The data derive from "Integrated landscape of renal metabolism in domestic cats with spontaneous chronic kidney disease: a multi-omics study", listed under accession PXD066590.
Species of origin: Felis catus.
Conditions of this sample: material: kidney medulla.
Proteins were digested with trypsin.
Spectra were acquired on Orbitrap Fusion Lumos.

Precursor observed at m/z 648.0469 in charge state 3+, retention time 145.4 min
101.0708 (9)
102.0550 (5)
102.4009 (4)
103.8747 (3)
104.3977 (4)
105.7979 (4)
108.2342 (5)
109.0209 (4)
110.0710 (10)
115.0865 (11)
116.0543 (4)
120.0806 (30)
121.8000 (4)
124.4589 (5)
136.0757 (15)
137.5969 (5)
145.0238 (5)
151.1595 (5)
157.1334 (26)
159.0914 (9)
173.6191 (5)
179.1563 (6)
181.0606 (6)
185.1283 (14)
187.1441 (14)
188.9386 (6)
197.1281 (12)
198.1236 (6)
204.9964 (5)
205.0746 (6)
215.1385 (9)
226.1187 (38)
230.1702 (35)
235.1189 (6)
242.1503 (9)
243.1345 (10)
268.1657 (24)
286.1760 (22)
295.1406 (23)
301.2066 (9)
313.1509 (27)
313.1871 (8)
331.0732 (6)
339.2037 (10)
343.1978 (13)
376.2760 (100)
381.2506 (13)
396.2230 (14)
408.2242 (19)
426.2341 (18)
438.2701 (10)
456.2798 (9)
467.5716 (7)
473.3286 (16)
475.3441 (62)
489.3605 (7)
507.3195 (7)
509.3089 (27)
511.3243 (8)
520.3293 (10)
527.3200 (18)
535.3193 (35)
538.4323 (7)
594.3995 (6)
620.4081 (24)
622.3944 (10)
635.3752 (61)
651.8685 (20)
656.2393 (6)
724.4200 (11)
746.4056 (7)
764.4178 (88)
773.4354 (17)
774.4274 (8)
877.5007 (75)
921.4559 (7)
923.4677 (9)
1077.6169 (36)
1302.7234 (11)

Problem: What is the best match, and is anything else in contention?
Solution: AITIAGIPQSIIEC[Carbamidomethyl]VK[TMT6plex]
Estimated confidence: 98%
Runners-up: nothing close

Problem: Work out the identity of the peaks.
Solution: Imm-Q = 101.0708; Imm-E = 102.0550; a2+ = 157.1334; b2+ = 185.1283; internal IT-CO = 187.1441; internal IT-H2O = 197.1281; internal PQ-CO = 198.1236; internal IT = 215.1385; internal PQ = 226.1187; cleaved tag = 230.1702; internal IAG = 242.1503; internal IE = 243.1345; b3-H2O+ = 268.1657; b3+ = 286.1760; internal PQS-H2O = 295.1406; internal PQS = 313.1509; internal IPQ = 339.2037; internal TIAG = 343.1978; y1+ = 376.2760; b4-H2O+ = 381.2506; internal GIPQ = 396.2230; internal IPQS = 426.2341; y2+ = 475.3441; b6-H2O+ = 509.3089; b6+ = 527.3200; b7-H2O+ = 622.3944; y3+ = 635.3752; y9++ = 651.8685; y4-H2O+ = 746.4056; y4+ = 764.4178; y5+ = 877.5007; y7+ = 1077.6169; y9+ = 1302.7234

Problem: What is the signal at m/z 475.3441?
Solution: The ion observed at m/z 475.3441 is y2+. It represents the last 2 residues (VK), charge 1+.

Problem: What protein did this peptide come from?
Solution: K Homology domain-containing protein (PCBP2, A0ABI8A4I4), residues 145 to 160.